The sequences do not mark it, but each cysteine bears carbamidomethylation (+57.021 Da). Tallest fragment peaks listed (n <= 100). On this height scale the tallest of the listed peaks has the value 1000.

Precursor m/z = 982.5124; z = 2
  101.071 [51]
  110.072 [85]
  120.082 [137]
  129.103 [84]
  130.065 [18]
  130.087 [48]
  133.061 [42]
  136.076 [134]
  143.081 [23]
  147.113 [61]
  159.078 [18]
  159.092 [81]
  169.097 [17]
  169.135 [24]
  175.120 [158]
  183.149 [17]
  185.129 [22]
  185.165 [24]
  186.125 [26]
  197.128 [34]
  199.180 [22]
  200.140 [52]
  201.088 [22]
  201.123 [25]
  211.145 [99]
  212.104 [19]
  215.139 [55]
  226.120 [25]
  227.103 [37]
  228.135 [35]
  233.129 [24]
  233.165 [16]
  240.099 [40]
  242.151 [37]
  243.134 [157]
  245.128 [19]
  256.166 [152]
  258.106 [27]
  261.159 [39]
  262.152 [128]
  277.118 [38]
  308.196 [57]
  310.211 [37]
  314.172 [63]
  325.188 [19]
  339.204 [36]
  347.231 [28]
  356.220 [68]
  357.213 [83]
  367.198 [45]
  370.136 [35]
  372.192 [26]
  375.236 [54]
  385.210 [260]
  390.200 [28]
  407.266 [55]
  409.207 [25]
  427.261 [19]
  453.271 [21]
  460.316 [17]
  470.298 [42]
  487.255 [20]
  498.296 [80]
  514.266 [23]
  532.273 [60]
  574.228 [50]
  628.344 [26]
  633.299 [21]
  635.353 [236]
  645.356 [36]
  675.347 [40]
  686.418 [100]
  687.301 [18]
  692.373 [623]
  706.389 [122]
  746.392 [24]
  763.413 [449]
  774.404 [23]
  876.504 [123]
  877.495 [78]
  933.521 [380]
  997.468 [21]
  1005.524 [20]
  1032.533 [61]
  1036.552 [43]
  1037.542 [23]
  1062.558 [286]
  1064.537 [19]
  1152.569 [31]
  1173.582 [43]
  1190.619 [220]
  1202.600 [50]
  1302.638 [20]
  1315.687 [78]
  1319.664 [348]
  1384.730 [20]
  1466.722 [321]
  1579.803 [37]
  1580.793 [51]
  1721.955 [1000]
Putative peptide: not identified

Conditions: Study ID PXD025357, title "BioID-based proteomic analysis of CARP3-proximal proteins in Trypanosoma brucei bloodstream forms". This sample is of Trypanosoma brucei origin. Experimental condition: material: cells; time: bloodstream form. Protease: trypsin. The spectra were recorded on Q Exactive. These are deconvoluted peaks, so an ion of higher charge, the precursor included, can appear at its 1+ m/z.